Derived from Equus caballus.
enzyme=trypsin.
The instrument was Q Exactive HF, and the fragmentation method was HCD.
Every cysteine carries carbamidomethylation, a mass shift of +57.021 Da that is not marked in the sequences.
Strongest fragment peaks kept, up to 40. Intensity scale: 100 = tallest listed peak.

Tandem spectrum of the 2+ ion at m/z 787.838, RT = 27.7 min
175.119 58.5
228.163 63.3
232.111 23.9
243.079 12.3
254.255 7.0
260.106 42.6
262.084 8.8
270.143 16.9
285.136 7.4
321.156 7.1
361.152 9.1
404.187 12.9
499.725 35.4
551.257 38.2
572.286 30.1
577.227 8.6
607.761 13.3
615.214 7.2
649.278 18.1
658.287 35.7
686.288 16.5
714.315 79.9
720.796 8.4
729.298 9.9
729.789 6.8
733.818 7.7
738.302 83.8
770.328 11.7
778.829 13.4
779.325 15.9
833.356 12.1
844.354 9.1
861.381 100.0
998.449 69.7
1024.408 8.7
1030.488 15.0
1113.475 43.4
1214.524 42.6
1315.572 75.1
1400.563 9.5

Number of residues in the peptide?
Residue count: 12.

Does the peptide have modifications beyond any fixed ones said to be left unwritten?
No, nothing to report.

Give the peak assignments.
175.119 = y1 +R, 404.187 = y3 +ND, 551.257 = y4 +F, 714.315 = y5 +Y, 861.381 = y6 +F, 998.449 = y7 +H, 499.725 = y7^2+, 1113.475 = y8 +D, 1214.524 = y9 +T, 607.761 = y9^2+, 1315.572 = y10 +T, 658.287 = y10^2+, 738.302 = y11^2+ +C, 260.106 = b2 +VC, 361.152 = b3 +T, 577.227 = b5 +TD, 1024.408 = b8 +HFY, 1400.563 = b11 +FND, 844.354 = y6-17, 649.278 = y10-18^2+, 729.298 = y11-18^2+, 729.789 = y11-17^2+, 232.111 = a2, 778.829 = p-18^2+, 779.325 = p-17^2+, 262.084 = int(CT), 285.136 = int(HF)

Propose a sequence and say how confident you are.
1) VCTTDHFYFNDR - 99%